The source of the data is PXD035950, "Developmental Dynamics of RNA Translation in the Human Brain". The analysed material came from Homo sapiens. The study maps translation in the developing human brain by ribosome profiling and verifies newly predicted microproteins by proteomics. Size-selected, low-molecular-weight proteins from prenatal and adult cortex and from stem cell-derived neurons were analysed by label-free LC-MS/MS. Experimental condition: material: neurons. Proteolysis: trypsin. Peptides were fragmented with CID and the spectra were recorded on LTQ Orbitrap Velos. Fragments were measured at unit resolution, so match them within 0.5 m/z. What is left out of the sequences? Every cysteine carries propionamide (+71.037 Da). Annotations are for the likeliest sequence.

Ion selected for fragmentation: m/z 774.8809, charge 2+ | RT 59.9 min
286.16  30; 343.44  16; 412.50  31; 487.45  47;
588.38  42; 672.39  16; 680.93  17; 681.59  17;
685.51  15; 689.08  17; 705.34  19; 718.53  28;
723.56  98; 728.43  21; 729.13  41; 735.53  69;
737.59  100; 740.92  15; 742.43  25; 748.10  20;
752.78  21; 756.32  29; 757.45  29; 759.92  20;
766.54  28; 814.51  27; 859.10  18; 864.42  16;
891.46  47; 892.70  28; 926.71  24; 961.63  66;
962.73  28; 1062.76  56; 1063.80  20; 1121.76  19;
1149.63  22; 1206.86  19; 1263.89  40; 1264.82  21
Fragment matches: y3 +PLG at 286.16 | y4 +G at 343.44 | y6 +SG at 487.45 | y7 +T at 588.38 | y8 +F at 735.53 | y9 +E at 864.42 | y11 +KE at 1121.76 | y14^2+ +NEA at 718.53 | b6 at 685.51 | b7 +E at 814.51 | b8 +F at 961.63 | b9 +T at 1062.76 | b10 +S at 1149.63 | b11 +G at 1206.86 | b12 +G at 1263.89 | b13^2+ +P at 680.93 | b14^2+ +L at 737.59 | b8 M+1 at 962.73 | b9 M+1 at 1063.80 | b12 M+1 at 1264.82
Shortlist:
1. LNEAKEEFTSGGPLG [99%]
Formula: C67H105N17O25 | Share of listed intensity explained: 55% | Backbone bonds with an ion: 11 of 14 | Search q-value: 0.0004 | Protein match: Platelet-activating factor acetylhydrolase IB subunit beta (PAFAH1B1, P43034) | Residues: 72-86 | Neutral mass: 1547.747 Da | Stretches of unproven order: N2-A4, K5-E6